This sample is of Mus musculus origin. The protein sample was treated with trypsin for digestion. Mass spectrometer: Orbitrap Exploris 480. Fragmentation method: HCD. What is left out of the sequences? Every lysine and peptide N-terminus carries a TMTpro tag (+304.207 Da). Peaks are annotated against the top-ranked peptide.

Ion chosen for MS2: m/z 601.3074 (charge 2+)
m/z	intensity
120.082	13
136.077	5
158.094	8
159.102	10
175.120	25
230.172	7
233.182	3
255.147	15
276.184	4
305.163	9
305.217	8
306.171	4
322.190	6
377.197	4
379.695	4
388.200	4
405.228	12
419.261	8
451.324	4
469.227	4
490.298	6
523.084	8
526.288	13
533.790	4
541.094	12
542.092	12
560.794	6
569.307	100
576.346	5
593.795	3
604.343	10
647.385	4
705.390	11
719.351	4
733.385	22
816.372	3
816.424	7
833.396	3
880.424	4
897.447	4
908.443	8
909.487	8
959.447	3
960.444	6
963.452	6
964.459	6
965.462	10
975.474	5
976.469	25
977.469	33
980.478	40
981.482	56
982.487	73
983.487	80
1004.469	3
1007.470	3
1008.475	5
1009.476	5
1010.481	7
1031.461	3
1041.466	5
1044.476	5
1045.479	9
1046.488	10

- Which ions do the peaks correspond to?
  175.120 is y1 | 322.190 is y2 | 469.227 is y3 | 419.261 is b1 | 490.298 is b2 | 604.343 is b3 | 733.385 is b4 | 880.424 is b5 | 158.094 is y1-NH3 | 305.163 is y2-NH3 | 405.228 is y3-CH4SO | 719.351 is y6-CH4SO | 816.424 is b5-CH4SO | 1009.476 is b6-H2O | 576.346 is a3 | 705.390 is a4 | 569.307 is p-CH4SO++ | 120.082 is immonium F | 305.217 is whole tag

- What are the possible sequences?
  1. NANEM[+15.9949]FR, 0.99

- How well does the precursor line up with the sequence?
  The theoretical m/z is 601.3014, which gives an error of +10.0 ppm.

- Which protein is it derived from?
  Cytoplasmic dynein 1 heavy chain 1 (Dync1h1, Q9JHU4), residues 575 to 581.